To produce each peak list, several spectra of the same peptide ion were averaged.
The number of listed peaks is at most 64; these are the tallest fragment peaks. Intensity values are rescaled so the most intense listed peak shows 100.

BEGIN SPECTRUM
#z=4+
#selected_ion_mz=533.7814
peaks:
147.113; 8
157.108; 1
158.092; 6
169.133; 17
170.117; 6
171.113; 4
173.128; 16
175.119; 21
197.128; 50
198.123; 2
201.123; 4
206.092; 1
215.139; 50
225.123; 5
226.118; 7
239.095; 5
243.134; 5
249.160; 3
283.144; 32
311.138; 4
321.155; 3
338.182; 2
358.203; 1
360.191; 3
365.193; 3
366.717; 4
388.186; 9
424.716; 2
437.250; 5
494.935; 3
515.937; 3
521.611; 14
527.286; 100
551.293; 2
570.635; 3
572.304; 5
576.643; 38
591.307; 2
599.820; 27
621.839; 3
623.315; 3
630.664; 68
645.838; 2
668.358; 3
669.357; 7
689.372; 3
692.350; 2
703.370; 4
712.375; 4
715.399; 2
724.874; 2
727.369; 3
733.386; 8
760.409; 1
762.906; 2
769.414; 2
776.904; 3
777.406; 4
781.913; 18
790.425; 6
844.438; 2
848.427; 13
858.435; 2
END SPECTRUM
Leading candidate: EIYFPQRPPRPQGEVYR (prob. 99%)
Formula: C98H146N28O26; Theoretical neutral mass: 2131.0963 Da; Intensity explained: 63%; Bond coverage: 11 of 16; Order taken from the database: Y3-F4, Q6-R7, P9-R10, P11-Q12, G13-E14
Assigned peaks:
y1-18 157.108
y1-17 158.092
y1 175.119
internal PQ-28 198.123
a2 215.139
b2-18 225.123
internal PQ 226.118
b2 243.134
internal PQG 283.144
internal YF 311.138
y2-17 321.155
y2 338.182
b3-18 388.186
y7^2 424.716
y3 437.250
y12^3 494.935
y13^3 527.286
y9^2 551.293
y10-17^2 591.307
y10^2 599.820
y5 623.315
y15^3 630.664
y16^3 668.358
y11-17^2 669.357
y13-17^2 781.913
y13^2 790.425
y7 848.427

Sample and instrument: The sample is from Escherichia coli. Fragmented using HCD.